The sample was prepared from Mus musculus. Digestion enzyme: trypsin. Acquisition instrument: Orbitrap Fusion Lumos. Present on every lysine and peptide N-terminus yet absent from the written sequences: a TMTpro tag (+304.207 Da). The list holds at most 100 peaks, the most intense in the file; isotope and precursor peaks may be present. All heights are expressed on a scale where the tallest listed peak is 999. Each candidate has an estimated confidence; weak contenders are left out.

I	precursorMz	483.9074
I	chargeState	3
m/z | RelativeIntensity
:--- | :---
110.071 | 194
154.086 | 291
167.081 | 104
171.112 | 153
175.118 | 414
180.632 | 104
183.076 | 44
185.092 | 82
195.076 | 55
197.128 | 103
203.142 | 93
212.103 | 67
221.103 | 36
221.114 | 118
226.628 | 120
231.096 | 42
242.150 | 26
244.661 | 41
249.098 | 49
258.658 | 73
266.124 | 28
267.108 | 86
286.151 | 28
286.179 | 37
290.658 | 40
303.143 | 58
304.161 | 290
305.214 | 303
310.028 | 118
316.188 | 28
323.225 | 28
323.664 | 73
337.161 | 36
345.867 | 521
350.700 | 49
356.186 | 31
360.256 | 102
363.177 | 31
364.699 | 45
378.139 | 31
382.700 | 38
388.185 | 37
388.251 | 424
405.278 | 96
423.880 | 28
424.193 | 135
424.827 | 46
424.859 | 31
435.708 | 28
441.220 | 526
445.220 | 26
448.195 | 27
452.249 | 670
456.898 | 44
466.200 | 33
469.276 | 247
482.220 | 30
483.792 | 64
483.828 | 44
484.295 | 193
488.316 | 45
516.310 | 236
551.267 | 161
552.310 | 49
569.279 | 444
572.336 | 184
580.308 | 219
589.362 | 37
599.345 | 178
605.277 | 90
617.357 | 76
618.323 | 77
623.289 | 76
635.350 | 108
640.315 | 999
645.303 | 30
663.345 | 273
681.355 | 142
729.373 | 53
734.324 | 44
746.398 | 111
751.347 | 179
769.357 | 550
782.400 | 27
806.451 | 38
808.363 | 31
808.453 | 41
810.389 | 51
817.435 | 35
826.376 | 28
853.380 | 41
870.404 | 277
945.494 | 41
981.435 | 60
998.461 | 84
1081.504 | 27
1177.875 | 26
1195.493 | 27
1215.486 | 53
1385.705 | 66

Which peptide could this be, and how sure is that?
M[Oxidation]QTEAQHER
Reliability: 0.99
Other candidates: -

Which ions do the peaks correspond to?
mz,ion
640.315,y5
452.249,b1
769.357,y6
441.220,y3
569.279,y4
175.118,y1
305.214,cleaved tag
304.161,y2
870.404,y7
663.345,b3-H2O
516.310,b2-CH4SO
580.308,b2
110.071,imm. H
751.347,y6-H2O
551.267,y4-H2O
681.355,b3
424.193,y3-NH3
221.114,y3 2+
746.398,b4-CH4SO
267.108,internal HE
998.461,y8
617.357,b3-CH4SO
623.289,y5-NH3
981.435,y8-NH3
810.389,b4
249.098,internal HE-H2O
552.310,a2
231.096,internal TE
853.380,y7-NH3
945.494,b6-CH4SO
337.161,internal AQH
817.435,b5-CH4SO
466.200,internal EAQH
286.151,y2-H2O
435.708,y7 2+
266.124,internal QH
782.400,a4